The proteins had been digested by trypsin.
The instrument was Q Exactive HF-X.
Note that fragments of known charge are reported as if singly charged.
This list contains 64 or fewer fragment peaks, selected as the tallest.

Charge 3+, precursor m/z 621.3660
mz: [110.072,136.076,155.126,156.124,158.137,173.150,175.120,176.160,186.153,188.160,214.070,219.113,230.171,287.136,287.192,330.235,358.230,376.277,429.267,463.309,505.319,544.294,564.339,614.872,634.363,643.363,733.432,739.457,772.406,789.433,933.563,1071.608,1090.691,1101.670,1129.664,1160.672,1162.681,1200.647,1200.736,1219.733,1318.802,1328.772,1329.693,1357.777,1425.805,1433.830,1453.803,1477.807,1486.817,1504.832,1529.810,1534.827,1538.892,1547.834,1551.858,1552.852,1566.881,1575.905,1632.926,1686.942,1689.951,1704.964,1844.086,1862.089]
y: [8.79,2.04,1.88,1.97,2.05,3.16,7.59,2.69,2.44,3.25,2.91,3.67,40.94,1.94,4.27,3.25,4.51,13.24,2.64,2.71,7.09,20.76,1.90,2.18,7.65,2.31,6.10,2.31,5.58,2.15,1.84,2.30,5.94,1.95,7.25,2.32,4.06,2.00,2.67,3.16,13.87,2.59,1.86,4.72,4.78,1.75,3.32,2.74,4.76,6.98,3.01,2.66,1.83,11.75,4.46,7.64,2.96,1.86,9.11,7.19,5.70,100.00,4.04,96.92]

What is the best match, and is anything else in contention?
[TMT6plex]-GAADVEK[TMT6plex]VEEK[TMT6plex] (very high, 99%)

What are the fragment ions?
230.171: whole tag
287.192: b_1
330.235: a_2
358.230: b_2
376.277: y_1
429.267: b_3
505.319: y_2
544.294: b_4
614.872: b_8^2
634.363: y_3
643.363: b_5
733.432: y_4
772.406: b_6
1090.691: y_5
1101.670: a_7
1129.664: b_7
1219.733: y_6
1318.802: y_7
1357.777: b_9
1433.830: y_8
1486.817: b_10
1575.905: y_10
1862.089: precursor

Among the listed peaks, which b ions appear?
b1, b2, b3, b4, b5, b6, b7, b8, b9 and b10.

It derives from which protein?
Chromodomain-helicase-DNA-binding protein 4 (CHD4, Q14839), residues 1637 to 1647.

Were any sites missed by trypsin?
Total missed: 1 (after K7).

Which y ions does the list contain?
y1, y2, y3, y4, y5, y6, y7, y8 and y10.